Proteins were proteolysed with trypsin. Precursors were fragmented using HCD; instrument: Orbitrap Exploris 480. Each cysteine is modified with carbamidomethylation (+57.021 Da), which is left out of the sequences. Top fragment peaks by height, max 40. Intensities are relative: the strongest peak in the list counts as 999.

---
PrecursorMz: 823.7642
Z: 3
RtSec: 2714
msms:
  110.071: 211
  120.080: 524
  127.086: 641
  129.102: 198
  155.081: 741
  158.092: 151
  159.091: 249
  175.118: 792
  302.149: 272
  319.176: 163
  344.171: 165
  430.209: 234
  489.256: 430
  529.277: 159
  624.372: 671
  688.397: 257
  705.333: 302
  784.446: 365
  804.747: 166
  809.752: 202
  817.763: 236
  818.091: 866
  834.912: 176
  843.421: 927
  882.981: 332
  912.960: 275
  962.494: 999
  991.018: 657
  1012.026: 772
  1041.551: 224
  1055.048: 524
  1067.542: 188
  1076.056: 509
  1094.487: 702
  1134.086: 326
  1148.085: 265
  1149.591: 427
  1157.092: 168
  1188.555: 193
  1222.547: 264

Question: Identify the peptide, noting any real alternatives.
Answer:
1. GPFQVVRPPLRQPYESEQWR (confidence 0.99)

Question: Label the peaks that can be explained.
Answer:
962.494: y15-NH3(2+)
843.421: y13(2+)
818.091: prec-NH3(3+)
175.118: y1
1012.026: y16-NH3(2+)
155.081: b2
1094.487: y8
624.372: b11(2+)
991.018: b17(2+)
127.086: a2
1055.048: b18(2+)
120.080: Imm-F
1076.056: y17-NH3(2+)
489.256: y3
1149.591: y18-NH3(2+)
784.446: b7
882.981: b15(2+)
705.333: y5
912.960: y14-NH3(2+)
302.149: b3
1148.085: b19(2+)
1222.547: y9
688.397: b12(2+)
159.091: Imm-W
817.763: prec-H2O(3+)
430.209: b4
834.912: y13-NH3(2+)
344.171: y2-NH3
529.277: b5
158.092: y1-NH3